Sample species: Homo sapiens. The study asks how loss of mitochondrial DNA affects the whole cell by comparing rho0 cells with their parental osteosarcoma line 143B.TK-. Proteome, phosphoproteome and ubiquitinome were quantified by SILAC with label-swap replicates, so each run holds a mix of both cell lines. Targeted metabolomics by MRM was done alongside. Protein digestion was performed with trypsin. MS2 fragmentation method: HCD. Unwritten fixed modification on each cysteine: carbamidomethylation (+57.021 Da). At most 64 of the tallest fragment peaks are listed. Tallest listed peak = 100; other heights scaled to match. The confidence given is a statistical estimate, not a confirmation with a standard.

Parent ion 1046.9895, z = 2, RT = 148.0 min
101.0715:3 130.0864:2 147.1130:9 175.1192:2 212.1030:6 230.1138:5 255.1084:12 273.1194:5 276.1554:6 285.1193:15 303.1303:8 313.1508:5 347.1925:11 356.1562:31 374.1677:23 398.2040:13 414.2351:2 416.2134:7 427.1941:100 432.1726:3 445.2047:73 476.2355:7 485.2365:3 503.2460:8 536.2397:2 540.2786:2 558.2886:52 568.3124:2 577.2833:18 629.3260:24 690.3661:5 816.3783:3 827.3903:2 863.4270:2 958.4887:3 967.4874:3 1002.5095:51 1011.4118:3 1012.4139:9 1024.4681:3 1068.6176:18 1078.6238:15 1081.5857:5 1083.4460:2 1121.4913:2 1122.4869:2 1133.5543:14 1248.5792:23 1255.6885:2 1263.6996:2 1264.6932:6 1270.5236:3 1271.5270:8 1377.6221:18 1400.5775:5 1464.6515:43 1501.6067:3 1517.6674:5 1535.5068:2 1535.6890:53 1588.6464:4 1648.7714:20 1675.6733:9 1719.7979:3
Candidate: [Carbamyl]-TQTAIASEDMPNTLTEAEK (confidence 99%)
Modified residues: carbamylation on the N-terminus; Chemical formula: C85H141N23O36S; Calculated mass: 2091.9630 Da; Bonds covered: 15 of 18; Source protein: Spectrin beta chain, non-erythrocytic 1 (SPTBN1, Q01082); Location: 1081-1099; Observed mass: 2091.964 Da
Annotated peaks: [(101.0715, "immonium Q"), (130.0864, "y1-NH3"), (147.1130, "y1"), (212.1030, "internal PN"), (230.1138, "internal QT"), (255.1084, "b2-H2O"), (273.1194, "b2"), (276.1554, "y2"), (313.1508, "internal PNT"), (347.1925, "y3"), (356.1562, "b3-H2O"), (374.1677, "b3"), (414.2351, "internal QTAI"), (427.1941, "b4-H2O"), (445.2047, "b4"), (476.2355, "y4"), (540.2786, "b5-H2O"), (558.2886, "b5"), (577.2833, "y5"), (629.3260, "b6"), (690.3661, "y6"), (816.3783, "y15-NH3^2"), (827.3903, "b8-H2O"), (1002.5095, "y9"), (1133.5543, "y10"), (1248.5792, "y11"), (1377.6221, "y12"), (1464.6515, "y13"), (1517.6674, "y14-H2O"), (1535.6890, "y14"), (1648.7714, "y15"), (1719.7979, "y16")]